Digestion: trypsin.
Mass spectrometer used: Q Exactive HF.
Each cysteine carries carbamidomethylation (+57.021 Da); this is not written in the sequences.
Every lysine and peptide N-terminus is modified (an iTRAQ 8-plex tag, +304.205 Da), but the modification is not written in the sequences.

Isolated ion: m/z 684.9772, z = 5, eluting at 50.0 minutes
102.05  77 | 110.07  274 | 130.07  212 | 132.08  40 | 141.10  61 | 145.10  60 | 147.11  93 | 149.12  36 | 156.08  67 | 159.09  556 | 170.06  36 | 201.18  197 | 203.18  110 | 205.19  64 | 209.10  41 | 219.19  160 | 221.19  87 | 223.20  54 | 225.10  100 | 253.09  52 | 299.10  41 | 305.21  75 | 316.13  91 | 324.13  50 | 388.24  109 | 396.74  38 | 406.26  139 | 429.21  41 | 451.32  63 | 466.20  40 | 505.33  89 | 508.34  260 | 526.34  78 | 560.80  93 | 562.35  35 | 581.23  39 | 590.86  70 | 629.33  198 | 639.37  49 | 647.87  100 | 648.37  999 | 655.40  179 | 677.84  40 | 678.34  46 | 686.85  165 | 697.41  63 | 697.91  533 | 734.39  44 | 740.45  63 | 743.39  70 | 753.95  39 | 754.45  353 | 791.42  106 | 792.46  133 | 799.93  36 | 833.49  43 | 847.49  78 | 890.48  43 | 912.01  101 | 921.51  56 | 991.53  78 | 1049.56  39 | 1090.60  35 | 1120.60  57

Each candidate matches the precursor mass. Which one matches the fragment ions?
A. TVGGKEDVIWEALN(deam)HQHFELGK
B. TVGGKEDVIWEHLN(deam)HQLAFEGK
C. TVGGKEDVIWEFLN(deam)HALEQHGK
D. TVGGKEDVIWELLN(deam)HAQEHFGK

D. The b and y ion matches total 13 for A, 13 for B, 13 for C and 23 for D.

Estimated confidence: 98%
Marked peaks:
451.32,y1
508.34,y2
655.40,y3
792.46,y4
396.74,y4++
921.51,y5
1049.56,y6
1120.60,y7
560.80,y7++
629.33,y8++
686.85,y9++
743.39,y10++
799.93,y11++
406.26,b1
505.33,b2
562.35,b3
526.34,b5++
590.86,b6++
648.37,b7++
697.91,b8++
754.45,b9++
847.49,b10++
912.01,b11++
677.84,y9-H2O++
734.39,y10-H2O++
791.42,y11-NH3++
639.37,b7-H2O++
209.10,internal-HA
225.10,internal-N(deam)H-CO
253.09,internal-N(deam)H
316.13,internal-WE
324.13,internal-N(deam)HA
429.21,internal-IWE
466.20,internal-HAQE
102.05,immonium E
110.07,immonium H
159.09,immonium W
305.21,tag ion
678.34,y9-H2O++ M+1